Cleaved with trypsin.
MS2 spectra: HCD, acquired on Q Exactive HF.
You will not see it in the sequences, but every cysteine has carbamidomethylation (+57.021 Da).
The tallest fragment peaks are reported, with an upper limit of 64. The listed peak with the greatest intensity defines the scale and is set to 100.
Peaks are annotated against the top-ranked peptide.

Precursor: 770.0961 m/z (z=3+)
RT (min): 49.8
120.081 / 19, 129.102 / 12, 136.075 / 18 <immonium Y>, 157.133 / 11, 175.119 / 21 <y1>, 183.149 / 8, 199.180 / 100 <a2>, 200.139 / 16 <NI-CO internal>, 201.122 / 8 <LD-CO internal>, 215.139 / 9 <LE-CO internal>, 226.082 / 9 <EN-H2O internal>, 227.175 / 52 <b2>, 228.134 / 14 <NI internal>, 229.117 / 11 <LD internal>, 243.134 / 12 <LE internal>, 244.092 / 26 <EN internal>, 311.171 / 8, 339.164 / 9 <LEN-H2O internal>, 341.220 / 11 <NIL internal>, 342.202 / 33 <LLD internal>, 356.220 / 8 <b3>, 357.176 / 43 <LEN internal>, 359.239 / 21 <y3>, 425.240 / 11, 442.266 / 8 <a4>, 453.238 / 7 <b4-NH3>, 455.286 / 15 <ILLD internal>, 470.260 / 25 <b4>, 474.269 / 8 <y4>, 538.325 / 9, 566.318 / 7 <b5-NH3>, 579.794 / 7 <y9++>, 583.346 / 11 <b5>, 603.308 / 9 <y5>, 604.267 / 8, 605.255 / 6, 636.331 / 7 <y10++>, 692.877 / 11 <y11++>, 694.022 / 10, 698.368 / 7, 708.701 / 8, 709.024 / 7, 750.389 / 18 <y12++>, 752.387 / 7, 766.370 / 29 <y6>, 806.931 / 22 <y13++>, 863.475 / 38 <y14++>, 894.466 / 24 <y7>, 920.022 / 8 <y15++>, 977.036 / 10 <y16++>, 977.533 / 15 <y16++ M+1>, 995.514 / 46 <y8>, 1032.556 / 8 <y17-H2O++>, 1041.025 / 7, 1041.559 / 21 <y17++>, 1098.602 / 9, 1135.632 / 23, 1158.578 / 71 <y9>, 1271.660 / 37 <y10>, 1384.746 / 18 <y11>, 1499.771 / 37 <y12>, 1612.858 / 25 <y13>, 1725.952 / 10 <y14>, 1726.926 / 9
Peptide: ILENILLDLLYTKYEDLAR
Est. probability: 99%
PTMs: none
Theoretical neutral mass: 2307.2726 Da
Precursor mass error: -2.7 ppm
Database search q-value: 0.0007
Measured neutral mass: 2307.266 Da